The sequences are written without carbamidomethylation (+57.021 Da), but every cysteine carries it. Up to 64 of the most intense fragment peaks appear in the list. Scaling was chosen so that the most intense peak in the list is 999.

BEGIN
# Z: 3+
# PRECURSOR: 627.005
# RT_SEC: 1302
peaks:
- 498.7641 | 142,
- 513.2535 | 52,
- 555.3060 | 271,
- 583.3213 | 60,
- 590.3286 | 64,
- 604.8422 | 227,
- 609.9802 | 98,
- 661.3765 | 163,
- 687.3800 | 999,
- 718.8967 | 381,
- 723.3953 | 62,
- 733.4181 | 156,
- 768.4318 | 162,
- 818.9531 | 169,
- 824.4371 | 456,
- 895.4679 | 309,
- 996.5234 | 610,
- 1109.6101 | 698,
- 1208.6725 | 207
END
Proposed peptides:
1) NQTVDLVLTAHPTQSVR [99%]
PTMs: none
Calculated monoisotopic mass: 1877.9959 Da
Share of listed intensity explained: 92%
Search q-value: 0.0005
Peak labels: 498.7641 is y(9)^2 | 555.3060 is y(10)^2 | 590.3286 is y(5) | 604.8422 is y(11)^2 | 661.3765 is y(12)^2 | 687.3800 is y(6) | 718.8967 is y(13)^2 | 768.4318 is y(14)^2 | 818.9531 is y(15)^2 | 824.4371 is y(7) | 895.4679 is y(8) | 996.5234 is y(9) | 1109.6101 is y(10) | 1208.6725 is y(11)

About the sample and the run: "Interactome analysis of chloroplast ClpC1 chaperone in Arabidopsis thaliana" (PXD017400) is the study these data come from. The specimen is from Arabidopsis thaliana. Conditions of this sample: material: rosette leaf, StrepTactin affinity eluate. Proteins were subjected to digestion with trypsin. Measured on Q Exactive.